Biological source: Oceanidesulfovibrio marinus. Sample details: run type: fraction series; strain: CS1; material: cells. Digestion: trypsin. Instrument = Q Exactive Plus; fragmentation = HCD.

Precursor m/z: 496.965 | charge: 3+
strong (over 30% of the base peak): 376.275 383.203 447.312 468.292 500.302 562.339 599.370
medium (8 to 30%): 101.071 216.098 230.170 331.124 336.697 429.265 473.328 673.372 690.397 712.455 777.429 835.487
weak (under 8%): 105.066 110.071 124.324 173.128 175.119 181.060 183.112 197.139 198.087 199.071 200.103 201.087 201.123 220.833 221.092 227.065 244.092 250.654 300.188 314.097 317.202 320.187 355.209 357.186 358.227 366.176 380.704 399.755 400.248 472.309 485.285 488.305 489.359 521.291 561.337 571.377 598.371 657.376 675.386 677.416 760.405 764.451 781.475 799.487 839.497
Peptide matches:
- (tmt)-QAAVLSQDAK(tmt), almost certain, 99%
PTMs: a TMT 6/10/11-plex tag on the N-terminus and a TMT 6/10/11-plex tag on K10 | Molecular formula: C59[13C]8H115N15[15N]2O20 | Monoisotopic mass: 1487.8713 Da | Explained intensity: 68% | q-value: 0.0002 | Protein: OmpH family outer membrane protein (DQK91_20255, A0A6P1ZAS1) | Residues: 75-84 | Species: Oceanidesulfovibrio marinus | Order not shown by the fragments: none
Explained peaks:
* 376.275 = y1
* 447.312 = y2
* 562.339 = y3
* 690.397 = y4
* 777.429 = y5
* 358.227 = b1
* 429.265 = b2
* 500.302 = b3
* 599.370 = b4
* 712.455 = b5
* 799.487 = b6
* 673.372 = y4-NH3
* 336.697 = y4-H2O++
* 760.405 = y5-NH3
* 380.704 = y5-NH3++
* 781.475 = b6-H2O
* 472.309 = a3
* 571.377 = a4
* 173.128 = internal LS-CO
* 183.112 = internal LS-H2O
* 198.087 = internal SQ-H2O
* 201.123 = internal LS
* 216.098 = internal SQ
* 244.092 = internal QD
* 300.188 = internal VLS
* 331.124 = internal SQD
* 101.071 = immonium Q
* 230.170 = cleaved tag